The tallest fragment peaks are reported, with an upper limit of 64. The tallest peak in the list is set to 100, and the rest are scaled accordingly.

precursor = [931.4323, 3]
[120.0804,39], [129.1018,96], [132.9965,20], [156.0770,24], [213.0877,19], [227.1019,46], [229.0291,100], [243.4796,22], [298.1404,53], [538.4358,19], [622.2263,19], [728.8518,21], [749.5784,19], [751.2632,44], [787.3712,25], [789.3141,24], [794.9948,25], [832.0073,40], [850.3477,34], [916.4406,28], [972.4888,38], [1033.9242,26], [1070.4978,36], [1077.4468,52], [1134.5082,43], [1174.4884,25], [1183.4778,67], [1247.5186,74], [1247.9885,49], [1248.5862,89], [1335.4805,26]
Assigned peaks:
156.0770  y1
622.2263  y5
751.2632  y6
850.3477  y7
1077.4468  y9
1134.5082  y10
972.4888  b9
1248.5862  b11
728.8518  b13-H2O^2
298.1404  internal PEA
120.0804  imm. F
Putative IDs:
1) KIC(+57.02)DPGLTSFEPEALGNLVEGM(+15.99)DFH 90%
Modified residues: carbamidomethylation on C3 and oxidation on M22
Theoretical neutral mass: 2791.2833 Da
Precursor error: -3.0 ppm
Backbone bonds with an ion: 8 of 24
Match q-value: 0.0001
Measured neutral mass: 2791.275 Da
Order not shown by the fragments: K1-S9, F10-E11, P12-L15, N17-L18, G21-F24

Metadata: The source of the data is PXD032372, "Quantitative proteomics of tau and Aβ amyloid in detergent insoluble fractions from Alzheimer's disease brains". The material is from Homo sapiens. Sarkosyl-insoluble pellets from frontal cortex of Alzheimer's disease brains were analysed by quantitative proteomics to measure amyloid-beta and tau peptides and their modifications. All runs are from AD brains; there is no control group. Recorded for this sample: material: frontal cortex; clinical group: Alzheimer's disease. Proteins were cut into peptides with Lys-N. Fragmentation was carried out by HCD, with Orbitrap Eclipse as the instrument.